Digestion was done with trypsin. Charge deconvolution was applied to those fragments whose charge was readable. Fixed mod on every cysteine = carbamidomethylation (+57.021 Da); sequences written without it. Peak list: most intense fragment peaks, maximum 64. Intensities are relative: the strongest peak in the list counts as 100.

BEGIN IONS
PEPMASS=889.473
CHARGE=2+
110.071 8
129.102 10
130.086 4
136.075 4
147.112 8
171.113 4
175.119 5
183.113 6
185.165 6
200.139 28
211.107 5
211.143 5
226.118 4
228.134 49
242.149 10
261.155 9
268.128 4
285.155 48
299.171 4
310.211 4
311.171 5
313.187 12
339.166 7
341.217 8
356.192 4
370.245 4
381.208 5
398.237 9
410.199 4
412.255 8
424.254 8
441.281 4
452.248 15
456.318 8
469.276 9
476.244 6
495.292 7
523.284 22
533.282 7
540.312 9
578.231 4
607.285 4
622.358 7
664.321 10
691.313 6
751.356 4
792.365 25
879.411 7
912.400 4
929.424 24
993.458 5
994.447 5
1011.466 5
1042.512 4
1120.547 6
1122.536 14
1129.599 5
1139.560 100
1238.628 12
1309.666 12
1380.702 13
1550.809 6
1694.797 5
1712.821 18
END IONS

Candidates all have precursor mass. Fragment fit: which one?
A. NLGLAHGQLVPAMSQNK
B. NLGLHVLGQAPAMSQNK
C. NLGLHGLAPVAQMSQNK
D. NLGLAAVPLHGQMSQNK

D: NLGLAAVPLHGQMSQNK. Matched ions (b and y): 11 for A, 9 for B, 9 for C and 17 for D.

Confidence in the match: 99%
Peak labels:
110.071 immonium H
129.102 y1-H2O
130.086 y1-NH3
147.112 y1
171.113 int(LG)
200.139 a2
211.107 b2-NH3
211.143 int(PL)
228.134 b2
242.149 int(GLA)
261.155 y2
268.128 b3-NH3
285.155 b3
310.211 int(VPL)
313.187 int(GLAA)
370.245 a4
398.237 b4
441.281 a5
452.248 b5-NH3
469.276 b5
476.244 y4
523.284 b6-NH3
533.282 int(PLHGQ)
540.312 b6
607.285 y5
622.358 b7-NH3
664.321 int(PLHGQM)
792.365 y7
912.400 y8-NH3
929.424 y8
1042.512 y9
1122.536 y10-NH3
1139.560 y10
1238.628 y11
1309.666 y12
1380.702 y13
1550.809 y15